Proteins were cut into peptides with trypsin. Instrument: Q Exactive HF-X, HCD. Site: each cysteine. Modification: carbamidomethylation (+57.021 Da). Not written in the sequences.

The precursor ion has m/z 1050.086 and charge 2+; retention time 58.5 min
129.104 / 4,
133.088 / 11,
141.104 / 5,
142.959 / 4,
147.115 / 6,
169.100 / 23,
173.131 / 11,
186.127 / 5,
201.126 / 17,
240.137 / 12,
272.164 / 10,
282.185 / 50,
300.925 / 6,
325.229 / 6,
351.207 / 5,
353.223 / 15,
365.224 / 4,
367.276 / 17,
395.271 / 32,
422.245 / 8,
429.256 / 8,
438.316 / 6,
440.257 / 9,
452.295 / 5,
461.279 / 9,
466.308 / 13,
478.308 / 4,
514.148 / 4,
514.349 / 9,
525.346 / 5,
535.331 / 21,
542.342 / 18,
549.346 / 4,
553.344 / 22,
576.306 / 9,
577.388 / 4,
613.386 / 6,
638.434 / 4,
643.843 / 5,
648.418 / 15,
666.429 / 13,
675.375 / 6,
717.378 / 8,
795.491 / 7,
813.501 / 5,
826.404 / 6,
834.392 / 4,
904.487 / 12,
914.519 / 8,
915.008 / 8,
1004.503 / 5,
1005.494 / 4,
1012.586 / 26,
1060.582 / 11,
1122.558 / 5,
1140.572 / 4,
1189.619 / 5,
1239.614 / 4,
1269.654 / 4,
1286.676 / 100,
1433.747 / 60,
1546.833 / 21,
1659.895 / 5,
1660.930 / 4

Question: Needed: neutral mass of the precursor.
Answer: Using (m/z − 1.00728) × 2, the mass is 2098.157 Da.

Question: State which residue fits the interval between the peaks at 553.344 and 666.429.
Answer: The step is 113.085; leucine or isoleucine (L/I) has residue mass 113.084 and matches it.

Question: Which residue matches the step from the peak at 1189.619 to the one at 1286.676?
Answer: The gap comes to 97.057. The residue that fits is proline (P), residue mass 97.053.

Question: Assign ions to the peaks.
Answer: 147.115 (y1), 461.279 (y4), 576.306 (y5), 675.375 (y6), 904.487 (y8), 1060.582 (y10), 1189.619 (y11), 1286.676 (y12), 643.843 (y12^2), 1433.747 (y13), 717.378 (y13^2), 1546.833 (y14), 201.126 (b2), 272.164 (b3), 440.257 (b5), 553.344 (b6), 666.429 (b7), 813.501 (b8), 129.104 (y1-H2O), 1269.654 (y12-NH3), 351.207 (b4-H2O), 422.245 (b5-H2O), 535.331 (b6-H2O), 648.418 (b7-H2O), 795.491 (b8-H2O), 173.131 (a2), 525.346 (a6), 638.434 (a7), 141.104 (int(AP-CO)), 169.100 (int(AP)), 240.137 (int(APA)), 282.185 (int(PAL)), 353.223 (int(APAL)), 395.271 (int(PALI)), 542.342 (int(PALIF))

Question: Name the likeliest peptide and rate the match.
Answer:
- TVAPALIFPEGVTQVDSNIK (99%)

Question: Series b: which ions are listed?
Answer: b2, b3, b5, b6, b7 and b8.